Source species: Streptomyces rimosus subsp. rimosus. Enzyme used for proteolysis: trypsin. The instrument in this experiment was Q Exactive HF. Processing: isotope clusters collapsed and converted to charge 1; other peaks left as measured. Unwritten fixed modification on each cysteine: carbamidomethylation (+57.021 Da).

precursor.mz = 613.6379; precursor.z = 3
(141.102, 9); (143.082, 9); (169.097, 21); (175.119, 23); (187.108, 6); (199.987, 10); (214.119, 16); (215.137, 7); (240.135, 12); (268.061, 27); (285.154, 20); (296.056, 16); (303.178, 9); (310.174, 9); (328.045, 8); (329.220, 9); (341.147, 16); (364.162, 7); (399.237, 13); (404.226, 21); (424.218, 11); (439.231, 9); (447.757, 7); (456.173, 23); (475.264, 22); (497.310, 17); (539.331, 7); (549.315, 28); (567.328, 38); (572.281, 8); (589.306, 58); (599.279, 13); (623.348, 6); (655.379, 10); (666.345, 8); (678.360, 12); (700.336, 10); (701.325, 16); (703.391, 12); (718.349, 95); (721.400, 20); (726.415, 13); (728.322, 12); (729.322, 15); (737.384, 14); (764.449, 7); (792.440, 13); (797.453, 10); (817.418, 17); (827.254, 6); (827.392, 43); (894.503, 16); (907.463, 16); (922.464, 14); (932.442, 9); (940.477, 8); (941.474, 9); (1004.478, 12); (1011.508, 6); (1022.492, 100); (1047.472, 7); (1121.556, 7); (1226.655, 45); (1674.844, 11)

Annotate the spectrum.
1022.492,b10
718.349,y6
589.306,y5
567.328,b5
549.315,b5-18
175.119,y1
456.173,internal-PGADD
475.264,y4
169.097,internal-PA
404.226,y3
721.400,b7
817.418,y7
341.147,internal-PGAD
701.325,y6-17
907.463,b9
399.237,b3
792.440,b8
1004.478,b10-18
703.391,b7-18
240.135,b4-17^2
700.336,y6-18
932.442,y8
141.102,internal-PA-28
303.178,y2
572.281,y5-17
539.331,a5
1121.556,b11
1047.472,y9
215.137,a2

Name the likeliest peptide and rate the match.
ELRPAPGADDVENATQR - 0.99